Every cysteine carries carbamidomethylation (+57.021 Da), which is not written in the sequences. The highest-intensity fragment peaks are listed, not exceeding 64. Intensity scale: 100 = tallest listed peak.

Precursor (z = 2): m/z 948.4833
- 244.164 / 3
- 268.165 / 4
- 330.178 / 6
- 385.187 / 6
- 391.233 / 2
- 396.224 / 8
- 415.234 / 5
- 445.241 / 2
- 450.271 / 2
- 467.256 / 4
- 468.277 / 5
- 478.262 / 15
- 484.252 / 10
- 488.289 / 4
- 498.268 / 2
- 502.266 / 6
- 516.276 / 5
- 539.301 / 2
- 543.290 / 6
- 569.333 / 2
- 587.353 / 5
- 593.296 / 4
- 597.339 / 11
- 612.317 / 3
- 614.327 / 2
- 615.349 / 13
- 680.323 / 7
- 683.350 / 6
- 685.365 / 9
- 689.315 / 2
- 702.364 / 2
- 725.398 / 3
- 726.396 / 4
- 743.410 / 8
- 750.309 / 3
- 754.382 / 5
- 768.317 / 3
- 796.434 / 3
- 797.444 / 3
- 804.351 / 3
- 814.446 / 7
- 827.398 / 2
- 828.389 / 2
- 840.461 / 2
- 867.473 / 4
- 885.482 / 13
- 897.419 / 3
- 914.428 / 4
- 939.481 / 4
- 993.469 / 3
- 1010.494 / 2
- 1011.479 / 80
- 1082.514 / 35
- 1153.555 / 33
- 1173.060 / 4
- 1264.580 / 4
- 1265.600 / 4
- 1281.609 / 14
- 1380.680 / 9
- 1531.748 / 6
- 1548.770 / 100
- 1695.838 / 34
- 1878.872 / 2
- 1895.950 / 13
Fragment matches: [(244.164, "y(2)"), (391.233, "y(3)"), (478.262, "y(4)"), (593.296, "y(5)"), (680.323, "y(6)"), (827.398, "y(7)"), (914.428, "y(8)"), (1011.479, "y(9)"), (1082.514, "y(10)"), (1153.555, "y(11)"), (1281.609, "y(12)"), (1380.680, "y(13)"), (1548.770, "y(15)"), (1695.838, "y(16)"), (445.241, "b(4)"), (516.276, "b(5)"), (615.349, "b(6)"), (743.410, "b(7)"), (814.446, "b(8)"), (885.482, "b(9)"), (993.469, "y(9)-H2O"), (1264.580, "y(12)-NH3"), (1531.748, "y(15)-NH3"), (330.178, "b(3)-H2O"), (498.268, "b(5)-H2O"), (597.339, "b(6)-H2O"), (725.398, "b(7)-H2O"), (796.434, "b(8)-H2O"), (867.473, "b(9)-H2O"), (488.289, "a(5)"), (587.353, "a(6)"), (939.481, "parent-H2O(2+)"), (1895.950, "parent"), (268.165, "internal PAV"), (396.224, "internal PAVQ"), (415.234, "internal FPAV")]
Potential peptides:
1. ISFPAVQAAPSFSN[+0.9840]SFPK, 99%
Mods: deamidation on N14; Elemental formula: C89H130N20O26; Calculated mass: 1894.9465 Da; Precursor error: +2.9 ppm; Bonds covered: 15 of 17; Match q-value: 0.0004; From protein: Tryptophan--tRNA ligase, cytoplasmic (Wars1, P32921); Protein positions: 282-299; Residues whose order the peaks leave open: I1-S2, P17-K18

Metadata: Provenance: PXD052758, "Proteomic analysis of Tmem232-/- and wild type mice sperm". This one is from Mus musculus. Experimental condition: material: sperm from caudal epididymis; time: 8 weeks old; multiplexed genotypes: Tmem232 knockout and wild type. The peptides result from digestion with trypsin. The data come from timsTOF Pro. The peak lists were processed by MaxQuant, which moves fragments of known charge to their 1+ m/z.